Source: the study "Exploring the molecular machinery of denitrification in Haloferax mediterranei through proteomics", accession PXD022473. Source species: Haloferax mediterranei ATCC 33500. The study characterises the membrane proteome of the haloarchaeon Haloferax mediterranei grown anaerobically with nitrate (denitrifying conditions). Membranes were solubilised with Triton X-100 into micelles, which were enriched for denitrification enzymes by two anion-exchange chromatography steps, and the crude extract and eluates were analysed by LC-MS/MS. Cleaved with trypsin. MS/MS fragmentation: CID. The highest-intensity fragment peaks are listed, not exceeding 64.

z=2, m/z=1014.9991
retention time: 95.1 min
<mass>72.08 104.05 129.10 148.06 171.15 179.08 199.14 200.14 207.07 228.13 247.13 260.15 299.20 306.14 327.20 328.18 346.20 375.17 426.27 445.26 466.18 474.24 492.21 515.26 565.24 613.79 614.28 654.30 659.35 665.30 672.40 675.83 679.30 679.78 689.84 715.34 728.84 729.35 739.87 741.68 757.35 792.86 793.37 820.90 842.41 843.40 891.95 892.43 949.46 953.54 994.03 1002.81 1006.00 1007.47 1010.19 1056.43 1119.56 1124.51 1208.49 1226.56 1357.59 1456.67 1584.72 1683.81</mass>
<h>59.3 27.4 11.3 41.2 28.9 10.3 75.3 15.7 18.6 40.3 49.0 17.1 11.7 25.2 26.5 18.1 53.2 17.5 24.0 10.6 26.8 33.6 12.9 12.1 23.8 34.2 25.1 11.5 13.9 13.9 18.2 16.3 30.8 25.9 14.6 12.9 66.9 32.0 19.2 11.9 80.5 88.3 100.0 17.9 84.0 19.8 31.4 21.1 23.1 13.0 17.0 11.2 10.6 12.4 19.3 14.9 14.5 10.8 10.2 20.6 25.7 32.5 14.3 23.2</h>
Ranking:
1. [Carbamyl]-YVC[Carbamidomethyl]VPHEQLGMVGAVVVE, probability 0.30
2. another sequence or form, probability 0.70
What each peak is:
148.06,y1
247.13,y2
346.20,y3
445.26,y4
672.40,y7
207.07,b1
306.14,b2
466.18,b3
565.24,b4
1226.56,b10
613.79,b10 2+
1357.59,b11
679.30,b11 2+
1456.67,b12
728.84,b12 2+
757.35,b13 2+
1584.72,b14
792.86,b14 2+
1683.81,b15
842.41,b15 2+
891.95,b16 2+
675.83,y13-NH3 2+
179.08,a1
1006.00,p-H2O 2+
171.15,internal VV-CO
199.14,internal VV
327.20,internal VGAV
72.08,Imm-V
104.05,Imm-M
793.37,b14 2+ isotope